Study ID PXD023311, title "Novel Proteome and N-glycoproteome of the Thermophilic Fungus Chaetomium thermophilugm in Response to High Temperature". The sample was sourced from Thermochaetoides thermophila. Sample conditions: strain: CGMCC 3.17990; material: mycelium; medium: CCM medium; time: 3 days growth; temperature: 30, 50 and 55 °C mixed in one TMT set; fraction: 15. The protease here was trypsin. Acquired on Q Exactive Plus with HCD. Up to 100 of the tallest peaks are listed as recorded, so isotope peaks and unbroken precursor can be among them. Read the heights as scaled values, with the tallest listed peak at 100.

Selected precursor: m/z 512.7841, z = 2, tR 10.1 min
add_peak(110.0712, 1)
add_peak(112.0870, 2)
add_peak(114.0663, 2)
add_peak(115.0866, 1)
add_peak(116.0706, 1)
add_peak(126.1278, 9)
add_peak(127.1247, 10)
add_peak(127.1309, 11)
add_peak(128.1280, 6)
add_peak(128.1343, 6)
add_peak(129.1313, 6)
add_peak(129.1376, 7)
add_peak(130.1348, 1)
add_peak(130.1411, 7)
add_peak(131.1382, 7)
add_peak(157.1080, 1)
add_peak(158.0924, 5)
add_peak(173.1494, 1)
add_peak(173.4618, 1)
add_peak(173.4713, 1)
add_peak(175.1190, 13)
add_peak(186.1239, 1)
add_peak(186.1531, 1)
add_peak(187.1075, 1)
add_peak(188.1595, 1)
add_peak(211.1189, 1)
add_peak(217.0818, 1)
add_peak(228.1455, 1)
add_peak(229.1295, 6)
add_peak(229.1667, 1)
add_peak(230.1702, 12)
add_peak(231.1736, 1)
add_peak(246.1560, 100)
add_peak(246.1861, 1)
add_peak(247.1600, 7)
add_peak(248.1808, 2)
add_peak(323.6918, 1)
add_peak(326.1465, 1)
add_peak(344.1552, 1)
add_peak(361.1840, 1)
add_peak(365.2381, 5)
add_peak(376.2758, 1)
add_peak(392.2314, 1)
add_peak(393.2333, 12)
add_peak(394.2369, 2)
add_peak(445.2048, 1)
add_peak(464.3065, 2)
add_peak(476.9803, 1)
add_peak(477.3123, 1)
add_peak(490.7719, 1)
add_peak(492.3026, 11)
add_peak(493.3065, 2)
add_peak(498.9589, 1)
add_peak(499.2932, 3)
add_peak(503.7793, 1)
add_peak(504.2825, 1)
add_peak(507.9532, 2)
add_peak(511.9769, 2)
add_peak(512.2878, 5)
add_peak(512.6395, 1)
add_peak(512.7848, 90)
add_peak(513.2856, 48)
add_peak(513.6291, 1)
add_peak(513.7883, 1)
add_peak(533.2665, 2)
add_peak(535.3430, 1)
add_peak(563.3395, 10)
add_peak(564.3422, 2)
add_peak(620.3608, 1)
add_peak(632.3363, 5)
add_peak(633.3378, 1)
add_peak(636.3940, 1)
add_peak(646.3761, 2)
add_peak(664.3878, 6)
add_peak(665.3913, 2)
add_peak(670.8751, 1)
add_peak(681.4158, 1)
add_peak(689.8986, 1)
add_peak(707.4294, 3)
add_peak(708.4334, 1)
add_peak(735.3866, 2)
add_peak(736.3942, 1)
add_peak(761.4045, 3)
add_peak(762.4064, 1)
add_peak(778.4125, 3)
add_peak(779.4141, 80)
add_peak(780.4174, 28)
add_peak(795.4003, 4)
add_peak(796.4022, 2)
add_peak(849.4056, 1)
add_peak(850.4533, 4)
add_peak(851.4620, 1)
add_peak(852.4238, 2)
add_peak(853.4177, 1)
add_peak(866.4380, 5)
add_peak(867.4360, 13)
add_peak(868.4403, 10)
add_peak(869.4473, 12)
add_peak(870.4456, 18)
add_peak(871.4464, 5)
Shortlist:
  (tmt)-YVATDAR, secure, 99%
Chemical formula: C42[13C]4H74N11[15N]O14
Calculated monoisotopic mass: 1023.5552 Da
Error: -1.5 ppm
Intensity explained: 82%
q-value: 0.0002
Source protein: SH3 domain-containing protein (CTHT_0008030, G0RZY1)
Protein's organism: Chaetomium thermophilum
Measured neutral mass: 1023.554 Da
Order taken from the database: none
Fragment annotation:
246.1560: y2
512.7848: parent++
779.4141: b5
513.2856: parent++ 13C
780.4174: b5 13C
175.1190: y1
230.1702: whole tag
393.2333: b1
492.3026: b2
127.1309: reporter
563.3395: b3
127.1247: reporter
126.1278: reporter
129.1376: reporter
131.1382: reporter
130.1411: reporter
247.1600: y2 13C
128.1280: reporter
129.1313: reporter
128.1343: reporter
229.1295: y2-NH3
664.3878: b4
632.3363: y6
158.0924: y1-NH3
365.2381: a1
850.4533: b6
761.4045: b5-H2O
464.3065: a2
533.2665: y5
493.3065: b2 13C
394.2369: b1 13C
665.3913: b4 13C
564.3422: b3 13C
112.0870: immonium R-NH3
646.3761: b4-H2O
851.4620: b6 13C
633.3378: y6 13C
344.1552: y3-NH3
636.3940: a4
513.7883: parent++ 13C2
503.7793: parent-H2O++
361.1840: y3
762.4064: b5-H2O 13C
535.3430: a3
228.1455: y2-H2O
231.1736: whole tag 13C
157.1080: y1-H2O
445.2048: y4-NH3
130.1348: reporter
504.2825: parent-H2O++ 13C
217.0818: int(TD)